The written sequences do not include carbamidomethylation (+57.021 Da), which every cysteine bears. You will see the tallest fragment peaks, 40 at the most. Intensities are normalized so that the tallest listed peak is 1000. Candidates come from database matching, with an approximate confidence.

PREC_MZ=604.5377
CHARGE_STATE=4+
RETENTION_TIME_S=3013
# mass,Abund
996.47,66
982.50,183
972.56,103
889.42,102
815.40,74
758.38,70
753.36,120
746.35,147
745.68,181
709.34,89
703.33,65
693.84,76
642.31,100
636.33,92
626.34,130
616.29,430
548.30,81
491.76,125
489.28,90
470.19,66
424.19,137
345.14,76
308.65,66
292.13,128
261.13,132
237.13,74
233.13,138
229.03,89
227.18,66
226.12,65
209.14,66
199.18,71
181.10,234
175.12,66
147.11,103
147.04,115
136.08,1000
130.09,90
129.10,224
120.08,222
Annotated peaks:
147.11 → y1 +K
616.29 → y6
308.65 → y6++
753.36 → y7 +H
636.33 → y11++
693.84 → y12++ +D
815.40 → y14++ +DK
292.13 → b2 +YQ
129.10 → y1-H2O
130.09 → y1-NH3
470.19 → internal PGDAE
120.08 → Imm-F
136.08 → Imm-Y
Candidate peptides:
  YQEAFFDKDYINKHPGDAEK [strong]
Mass error: +1.6 ppm; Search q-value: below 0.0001; Protein match: Dedicator of cytokinesis protein 3 (DOCK3, Q8IZD9); Protein positions: 1559-1578; Protein's organism: Homo sapiens; Observed mass: 2414.122 Da; Order not shown by the fragments: Y1-Q2, E3-F6, D7-K8, Y10-K13, P15-E19

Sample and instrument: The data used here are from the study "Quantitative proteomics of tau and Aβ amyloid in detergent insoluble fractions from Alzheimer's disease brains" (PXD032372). The sample was sourced from Homo sapiens. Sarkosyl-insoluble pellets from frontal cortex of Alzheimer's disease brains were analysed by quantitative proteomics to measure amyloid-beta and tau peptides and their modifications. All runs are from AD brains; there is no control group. Sample conditions: material: frontal cortex; clinical group: Alzheimer's disease. The proteins were cleaved with trypsin. Spectra from Orbitrap Eclipse, fragmentation method HCD.